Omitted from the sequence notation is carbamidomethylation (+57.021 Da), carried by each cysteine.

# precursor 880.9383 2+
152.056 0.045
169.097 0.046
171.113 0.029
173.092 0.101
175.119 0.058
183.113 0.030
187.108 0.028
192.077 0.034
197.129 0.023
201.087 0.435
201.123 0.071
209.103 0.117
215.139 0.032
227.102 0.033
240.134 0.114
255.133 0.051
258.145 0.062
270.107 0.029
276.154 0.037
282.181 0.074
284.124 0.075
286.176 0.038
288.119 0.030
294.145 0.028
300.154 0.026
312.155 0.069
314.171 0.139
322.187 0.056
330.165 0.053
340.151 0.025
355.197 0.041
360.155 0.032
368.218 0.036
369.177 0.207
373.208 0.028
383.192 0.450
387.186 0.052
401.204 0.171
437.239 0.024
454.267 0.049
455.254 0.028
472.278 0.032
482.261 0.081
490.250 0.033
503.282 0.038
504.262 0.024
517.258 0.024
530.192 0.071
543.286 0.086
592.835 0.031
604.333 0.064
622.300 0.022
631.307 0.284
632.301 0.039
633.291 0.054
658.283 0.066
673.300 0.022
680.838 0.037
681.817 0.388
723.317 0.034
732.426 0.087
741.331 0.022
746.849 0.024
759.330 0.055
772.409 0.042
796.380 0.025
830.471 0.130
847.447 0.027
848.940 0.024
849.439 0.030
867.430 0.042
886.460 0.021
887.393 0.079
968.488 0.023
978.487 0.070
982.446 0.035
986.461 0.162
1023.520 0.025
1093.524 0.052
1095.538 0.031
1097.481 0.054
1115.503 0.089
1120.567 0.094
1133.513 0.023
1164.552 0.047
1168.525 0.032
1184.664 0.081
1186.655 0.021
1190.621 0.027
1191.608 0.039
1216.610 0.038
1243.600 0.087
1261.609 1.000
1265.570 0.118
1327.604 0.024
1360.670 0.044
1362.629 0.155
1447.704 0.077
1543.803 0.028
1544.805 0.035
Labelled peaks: 276.154: y2 +EK | 503.282: y4 +QV | 604.333: y5 +T | 732.426: y6 +K | 847.447: y7 +D | 978.487: y8 +M | 1093.524: y9 +D | 1164.552: y10 +A | 1261.609: y11 +P | 631.307: y11++ | 1360.670: y12 +V | 680.838: y12++ | 1447.704: y13 +S | 201.087: b2 +AE | 314.171: b3 +I | 401.204: b4 +S | 258.145: y2-H2O | 1243.600: y11-H2O | 622.300: y11-H2O++ | 383.192: b4-H2O | 482.261: b5-H2O | 173.092: a2 | 286.176: a3 | 373.208: a4 | 169.097: int(PA) | 183.113: int(IS-H2O) | 187.108: int(SV) | 197.129: int(VP) | 201.123: int(IS) | 284.124: int(PAD) | 355.197: int(SVPA) | 530.192: int(PADMD) | 658.283: int(PADMDK)
Best hit: AEISVPADMDKTQVEK
Certainty: 99%
Mods: none
Explained intensity: 51%
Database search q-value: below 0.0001
Protein: Leucine--tRNA ligase (leuS, Q5LMY0)
Measured neutral mass: 1759.862 Da
Residues the ladder does not order: A1-E2, Q13-V14, E15-K16
Looks chimeric with: ITDAPPADDSYITNNR, 2+, precursor 881.91. Ions: 175.119: y1 | 215.139: b2 | 330.165: b3 | 867.430: y7 | 1097.481: y9 | 1168.525: y10 | 1265.570: y11 | 1362.629: y12

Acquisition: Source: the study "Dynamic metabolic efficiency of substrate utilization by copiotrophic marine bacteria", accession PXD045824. Organisms in this study: Alteromonas macleodii and Ruegeria pomeroyi DSS-3. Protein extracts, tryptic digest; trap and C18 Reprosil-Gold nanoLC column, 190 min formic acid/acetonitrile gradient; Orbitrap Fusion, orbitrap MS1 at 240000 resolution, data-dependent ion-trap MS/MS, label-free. Sample details: strain: DSS-3; material: cells; medium: glucose + acetate. The digestion used trypsin. Tandem mass spectra were obtained on Orbitrap Fusion.